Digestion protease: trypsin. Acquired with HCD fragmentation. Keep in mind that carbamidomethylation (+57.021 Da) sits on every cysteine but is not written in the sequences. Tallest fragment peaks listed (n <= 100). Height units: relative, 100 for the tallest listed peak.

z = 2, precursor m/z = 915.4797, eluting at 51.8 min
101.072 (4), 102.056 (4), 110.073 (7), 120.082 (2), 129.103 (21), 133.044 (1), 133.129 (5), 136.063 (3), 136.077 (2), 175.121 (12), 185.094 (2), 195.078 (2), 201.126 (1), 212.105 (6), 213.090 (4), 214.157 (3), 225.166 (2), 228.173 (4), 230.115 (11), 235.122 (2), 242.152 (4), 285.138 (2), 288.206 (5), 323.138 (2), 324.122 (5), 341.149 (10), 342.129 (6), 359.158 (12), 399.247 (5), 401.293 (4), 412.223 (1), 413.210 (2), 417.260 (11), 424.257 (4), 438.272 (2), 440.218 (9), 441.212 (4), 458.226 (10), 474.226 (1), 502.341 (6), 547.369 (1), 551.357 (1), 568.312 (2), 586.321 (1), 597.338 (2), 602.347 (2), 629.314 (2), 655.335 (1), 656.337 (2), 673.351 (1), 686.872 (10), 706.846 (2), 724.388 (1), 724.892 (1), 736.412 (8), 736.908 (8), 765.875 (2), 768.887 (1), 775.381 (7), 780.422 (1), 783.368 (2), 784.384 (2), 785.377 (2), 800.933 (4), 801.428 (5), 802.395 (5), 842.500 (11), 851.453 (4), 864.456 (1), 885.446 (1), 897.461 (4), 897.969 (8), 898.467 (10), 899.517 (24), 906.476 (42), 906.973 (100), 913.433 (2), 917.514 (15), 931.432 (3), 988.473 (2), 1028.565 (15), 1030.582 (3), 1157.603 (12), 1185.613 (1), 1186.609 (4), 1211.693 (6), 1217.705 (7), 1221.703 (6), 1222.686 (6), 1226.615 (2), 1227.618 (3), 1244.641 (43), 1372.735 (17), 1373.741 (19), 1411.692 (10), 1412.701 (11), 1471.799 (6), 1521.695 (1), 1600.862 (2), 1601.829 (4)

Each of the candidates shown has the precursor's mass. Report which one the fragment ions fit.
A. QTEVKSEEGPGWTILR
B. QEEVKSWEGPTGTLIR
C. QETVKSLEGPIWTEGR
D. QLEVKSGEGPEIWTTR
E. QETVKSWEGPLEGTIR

Option A, QTEVKSEEGPGWTILR.

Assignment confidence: 0.99
Peak assignments: 101.07: a1, 102.06: imm(E), 175.12: y1, 212.11: b2-H2O, 213.09: b2-NH3, 228.17: internal VK, 230.12: b2, 288.21: y2, 341.15: b3-H2O, 342.13: b3-NH3, 359.16: b3, 401.29: y3, 440.22: b4-H2O, 458.23: b4, 474.23: internal KSEE, 502.34: y4, 568.31: b5-H2O, 586.32: b5, 655.34: b6-H2O, 656.34: b6-NH3, 673.35: b6, 686.87: y12++, 736.41: y13++, 736.91: y13++ M+1, 784.38: b7-H2O, 785.38: b7-NH3, 800.93: y14++, 801.43: y14++ M+1, 802.40: b7, 842.50: y7, 851.45: y15++, 899.52: y8, 906.48: prec-H2O++, 906.97: prec-NH3++, 913.43: b8-H2O, 931.43: b8, 988.47: b9, 1028.57: y9, 1157.60: y10, 1226.62: y11-H2O, 1227.62: y11-NH3, 1244.64: y11, 1372.74: y12, 1373.74: y12 M+1, 1471.80: y13, 1600.86: y14